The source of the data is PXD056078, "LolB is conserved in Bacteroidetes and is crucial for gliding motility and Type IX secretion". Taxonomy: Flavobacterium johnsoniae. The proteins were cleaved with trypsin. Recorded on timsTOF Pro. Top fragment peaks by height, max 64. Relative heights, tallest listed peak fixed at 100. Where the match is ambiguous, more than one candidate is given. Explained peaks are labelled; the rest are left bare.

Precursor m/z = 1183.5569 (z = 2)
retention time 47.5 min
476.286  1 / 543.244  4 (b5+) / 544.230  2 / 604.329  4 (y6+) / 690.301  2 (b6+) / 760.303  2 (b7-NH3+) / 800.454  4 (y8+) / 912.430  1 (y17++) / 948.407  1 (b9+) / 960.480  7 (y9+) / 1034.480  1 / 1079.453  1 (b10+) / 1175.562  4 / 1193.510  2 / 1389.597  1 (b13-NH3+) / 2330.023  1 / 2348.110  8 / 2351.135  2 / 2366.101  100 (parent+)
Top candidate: AIDNEFSGNMIDVC(+57.02)PVGALTDK (prob. 0.90)
Modifications: carbamidomethylation on C14; Molecular formula: C100H160N26O36S2; Bond coverage: 7 of 21; Residues the ladder does not order: A1-E5, S7-N9, I11-V13, P15-V16, G17-K22